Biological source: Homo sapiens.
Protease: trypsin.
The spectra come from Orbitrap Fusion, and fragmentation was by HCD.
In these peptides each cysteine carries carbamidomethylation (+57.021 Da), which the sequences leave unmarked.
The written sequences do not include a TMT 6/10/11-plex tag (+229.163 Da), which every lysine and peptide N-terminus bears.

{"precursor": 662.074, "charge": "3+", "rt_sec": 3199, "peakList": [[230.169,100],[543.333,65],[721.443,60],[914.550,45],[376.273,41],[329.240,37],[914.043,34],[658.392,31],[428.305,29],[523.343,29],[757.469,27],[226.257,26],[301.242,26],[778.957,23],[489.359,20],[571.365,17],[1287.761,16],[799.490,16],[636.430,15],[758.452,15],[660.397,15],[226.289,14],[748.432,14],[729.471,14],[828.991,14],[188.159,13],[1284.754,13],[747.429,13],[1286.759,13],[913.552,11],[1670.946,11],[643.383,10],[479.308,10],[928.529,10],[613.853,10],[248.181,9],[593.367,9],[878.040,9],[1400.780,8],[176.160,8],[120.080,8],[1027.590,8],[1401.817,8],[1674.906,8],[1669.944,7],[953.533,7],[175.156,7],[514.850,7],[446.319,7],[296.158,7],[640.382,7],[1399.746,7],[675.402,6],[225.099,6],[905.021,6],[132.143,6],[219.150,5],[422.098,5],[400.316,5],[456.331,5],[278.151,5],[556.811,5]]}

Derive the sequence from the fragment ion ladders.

The 3+ precursor ion, m/z 662.074, has neutral mass 1983.200 Da.

y series from the C-terminal end, starting value H2O + H+ (19.018):
y1 376.273: +357.255 = K(+229.16)
y2 489.359: +113.086 = L/I
y3 636.430: +147.071 = F
y4 799.490: +163.060 = Y
y5 928.529: +129.039 = E
y6 1027.590: +99.061 = V
Difference between MH+ and the last y ion: 956.62 = a gap that this step does not resolve

b ions read from the N-terminal end; the starting point is a proton (1.007):
b1 329.240: +328.233 = V with the terminal +229.16
b2 428.305: +99.065 = V
b3 543.333: +115.028 = maybe D

b 543.333 plus y 1027.590 differs from the neutral mass plus two protons by 414.29 = a gap, perhaps G + K(+229.16)

Partial sequence: VV[115.028][414.29]VEYFLK. L is written for L/I.

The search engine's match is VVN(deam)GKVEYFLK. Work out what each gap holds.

- N(deam): calculated 115.027, observed 115.028
- GK(tmt): calculated 414.279, observed 414.29
Its calculated mass is 1983.201 Da, and the precursor gives 1983.200.

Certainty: confident
Identified fragments: 376.273 is y1; 489.359 is y2; 636.430 is y3; 799.490 is y4; 928.529 is y5; 1027.590 is y6; 721.443 is y8++; 778.957 is y9++; 329.240 is b1; 428.305 is b2; 543.333 is b3; 479.308 is b5++; 593.367 is b7++; 748.432 is b9++; 301.242 is a1; 400.316 is a2; 120.080 is immonium F; 230.169 is cleaved tag